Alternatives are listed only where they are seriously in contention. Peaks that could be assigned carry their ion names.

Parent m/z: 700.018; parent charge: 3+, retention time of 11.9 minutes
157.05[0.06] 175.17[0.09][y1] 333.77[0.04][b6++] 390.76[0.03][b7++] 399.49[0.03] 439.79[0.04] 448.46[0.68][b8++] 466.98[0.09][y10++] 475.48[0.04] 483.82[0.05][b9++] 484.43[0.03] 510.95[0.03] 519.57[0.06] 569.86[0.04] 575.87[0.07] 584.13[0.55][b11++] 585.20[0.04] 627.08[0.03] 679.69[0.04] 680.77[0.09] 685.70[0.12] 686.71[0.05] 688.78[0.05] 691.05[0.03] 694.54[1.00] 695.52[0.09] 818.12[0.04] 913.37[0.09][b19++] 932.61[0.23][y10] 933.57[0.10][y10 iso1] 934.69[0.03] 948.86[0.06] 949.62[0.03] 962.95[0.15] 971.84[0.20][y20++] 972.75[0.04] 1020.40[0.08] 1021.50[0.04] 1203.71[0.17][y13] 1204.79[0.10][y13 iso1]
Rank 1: RPQGARNDAAEPTASGSGTVR
Chance of being right: 0.99
Other possibilities: none
PTMs: none
Molecular formula: C83H140N32O32
Theoretical neutral mass: 2097.0311 Da
Intensity explained: 50%
Protein match: Protein HflC (BK022_00530, A0A1S1P5Q4)
Location: 296-316
Observed mass: 2097.032 Da
Order not fixed by the main ion series: P2-R6, A10-E11, P12-T19

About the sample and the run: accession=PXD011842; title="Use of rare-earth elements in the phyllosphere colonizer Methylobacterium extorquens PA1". Organism of origin: Methylorubrum extorquens PA1. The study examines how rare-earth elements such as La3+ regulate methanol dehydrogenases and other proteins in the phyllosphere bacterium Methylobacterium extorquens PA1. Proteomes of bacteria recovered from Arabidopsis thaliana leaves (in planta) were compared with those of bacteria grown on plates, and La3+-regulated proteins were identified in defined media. Experimental condition: strain: PA1; material: bacterial cells. Protein digestion was performed with trypsin. Instrument: Orbitrap Fusion, HCD. Fragment tolerance: 0.5 m/z.